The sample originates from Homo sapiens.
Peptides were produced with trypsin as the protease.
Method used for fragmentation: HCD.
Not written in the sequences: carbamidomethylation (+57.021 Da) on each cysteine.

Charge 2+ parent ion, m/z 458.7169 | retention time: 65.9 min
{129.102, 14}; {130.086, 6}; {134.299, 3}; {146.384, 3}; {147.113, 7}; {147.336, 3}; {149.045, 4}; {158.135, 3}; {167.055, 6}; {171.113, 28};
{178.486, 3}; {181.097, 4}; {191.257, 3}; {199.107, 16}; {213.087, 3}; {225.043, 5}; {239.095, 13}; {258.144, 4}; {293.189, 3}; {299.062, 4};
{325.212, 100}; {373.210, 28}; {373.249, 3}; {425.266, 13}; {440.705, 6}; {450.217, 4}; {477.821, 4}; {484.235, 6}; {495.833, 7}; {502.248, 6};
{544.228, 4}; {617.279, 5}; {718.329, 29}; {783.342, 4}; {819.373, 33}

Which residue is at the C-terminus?
Lysine [K].

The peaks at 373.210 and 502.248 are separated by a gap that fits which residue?
The observed gap, 129.038, agrees with the residue mass of glutamate (E), 129.043.

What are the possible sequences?
PTTDEPEK
ID confidence: 0.99

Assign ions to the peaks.
147.113 = y1, 373.210 = y3, 502.248 = y4, 617.279 = y5, 718.329 = y6, 819.373 = y7, 199.107 = b2, 544.228 = b5, 129.102 = y1-H2O, 130.086 = y1-NH3, 258.144 = y2-H2O, 484.235 = y4-H2O, 181.097 = b2-H2O, 171.113 = a2

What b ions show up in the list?
b2 and b5.

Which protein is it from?
STE20-like serine/threonine-protein kinase (SLK, Q9H2G2), residues 385 to 392.